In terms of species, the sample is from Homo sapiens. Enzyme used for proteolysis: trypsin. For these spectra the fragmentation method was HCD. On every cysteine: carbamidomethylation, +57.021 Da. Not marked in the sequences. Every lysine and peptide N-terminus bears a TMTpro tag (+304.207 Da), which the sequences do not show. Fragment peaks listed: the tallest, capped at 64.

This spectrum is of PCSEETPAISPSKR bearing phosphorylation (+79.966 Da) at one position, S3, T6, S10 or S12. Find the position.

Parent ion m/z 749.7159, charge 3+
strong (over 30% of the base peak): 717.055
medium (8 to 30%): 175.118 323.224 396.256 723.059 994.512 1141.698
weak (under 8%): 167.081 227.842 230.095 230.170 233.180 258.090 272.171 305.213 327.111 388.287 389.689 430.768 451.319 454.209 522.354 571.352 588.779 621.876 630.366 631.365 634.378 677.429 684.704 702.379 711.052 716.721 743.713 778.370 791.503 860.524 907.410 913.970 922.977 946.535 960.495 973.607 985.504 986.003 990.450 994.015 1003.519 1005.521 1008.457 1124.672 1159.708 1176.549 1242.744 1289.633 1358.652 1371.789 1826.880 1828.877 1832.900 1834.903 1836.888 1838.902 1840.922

S10, not S12, is consistent with y4(2+) at 396.256 and y4 at 791.503. b6 at 1008.457, b8 at 1176.549 and b9 at 1289.633: consistent with S10, not with T6. S10 accounts for b4 at 778.370, b5 at 907.410 and b6 at 1008.457, which S3 cannot do. The modification lies on S10, hence PCSEETPAIS[Phospho]PSKR.

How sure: 99%
Peak assignments:
* 717.055 = parent-H3PO4(3+)
* 396.256 = y4(2+)
* 1141.698 = y8-H3PO4
* 175.118 = y1
* 1358.652 = b10-H3PO4
* 305.213 = whole tag
* 791.503 = y4
* 1008.457 = b6
* 907.410 = b5
* 571.352 = y8-H3PO4(2+)
* 621.876 = y9-H3PO4(2+)
* 860.524 = y5-H3PO4
* 973.607 = y6-H3PO4
* 1242.744 = y9-H3PO4
* 778.370 = b4
* 1176.549 = b8
* 1289.633 = b9
* 743.713 = parent-H2O(3+)
* 990.450 = b6-H2O
* 1371.789 = y10-H3PO4
* 430.768 = y5-H3PO4(2+)
* 677.429 = y3-NH3